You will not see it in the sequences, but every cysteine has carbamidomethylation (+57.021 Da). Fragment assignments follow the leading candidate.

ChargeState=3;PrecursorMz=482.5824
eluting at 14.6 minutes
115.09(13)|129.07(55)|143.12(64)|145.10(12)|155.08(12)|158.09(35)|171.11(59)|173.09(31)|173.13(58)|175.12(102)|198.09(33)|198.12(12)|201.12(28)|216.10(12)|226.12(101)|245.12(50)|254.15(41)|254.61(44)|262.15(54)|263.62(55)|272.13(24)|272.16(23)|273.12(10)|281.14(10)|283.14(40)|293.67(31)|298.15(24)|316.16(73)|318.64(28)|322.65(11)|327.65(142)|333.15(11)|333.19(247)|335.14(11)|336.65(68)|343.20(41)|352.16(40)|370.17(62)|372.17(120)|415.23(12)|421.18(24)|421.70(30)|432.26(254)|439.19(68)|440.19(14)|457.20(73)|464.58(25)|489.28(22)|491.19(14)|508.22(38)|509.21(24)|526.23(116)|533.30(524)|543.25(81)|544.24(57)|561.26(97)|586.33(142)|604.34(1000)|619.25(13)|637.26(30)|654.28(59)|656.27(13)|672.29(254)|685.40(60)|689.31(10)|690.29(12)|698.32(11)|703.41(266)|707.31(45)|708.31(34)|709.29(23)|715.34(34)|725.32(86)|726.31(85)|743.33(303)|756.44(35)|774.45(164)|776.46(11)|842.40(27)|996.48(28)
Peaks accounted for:
* 175.12 = y(1) +R
* 262.15 = y(2) +S
* 333.19 = y(3) +A
* 432.26 = y(4) +V
* 533.30 = y(5) +T
* 604.34 = y(6) +A
* 703.41 = y(7) +V
* 774.45 = y(8) +A
* 226.12 = b(2) +PQ
* 283.14 = b(3) +G
* 370.17 = b(4) +S
* 457.20 = b(5) +S
* 544.24 = b(6) +S
* 672.29 = b(7) +Q
* 743.33 = b(8) +A
* 842.40 = b(9) +V
* 158.09 = y(1)-NH3
* 245.12 = y(2)-NH3
* 316.16 = y(3)-NH3
* 415.23 = y(4)-NH3
* 586.33 = y(6)-H2O
* 293.67 = y(6)-H2O 2+
* 685.40 = y(7)-H2O
* 343.20 = y(7)-H2O 2+
* 756.44 = y(8)-H2O
* 352.16 = b(4)-H2O
* 439.19 = b(5)-H2O
* 526.23 = b(6)-H2O
* 654.28 = b(7)-H2O
* 725.32 = b(8)-H2O
* 726.31 = b(8)-NH3
* 996.48 = b(11)-H2O
* 198.12 = a(2)
* 715.34 = a(8)
* 143.12 = internal AV-CO
* 145.10 = internal AT-CO
* 155.08 = internal AT-H2O
* 171.11 = internal AV
* 173.09 = internal AT
* 173.13 = internal TV-CO
* 198.09 = internal SQ-H2O
* 201.12 = internal TV
* 216.10 = internal SQ
* 254.15 = internal VAT-H2O
* 272.16 = internal VAT
* 273.12 = internal QGS
Top candidate: PQGSSSQAVATVASR
Reliability: near certain, 99%
Mods: none
Calculated mass: 1444.7270 Da
Backbone bonds with an ion: 13 of 14
Protein match: Tetratricopeptide repeat protein 5 (TTC5, Q8N0Z6)
Position in protein: 422-436
Taxon: Homo sapiens

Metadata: Organism(s): Homo sapiens. Protein cleavage by trypsin. Fragmented by HCD.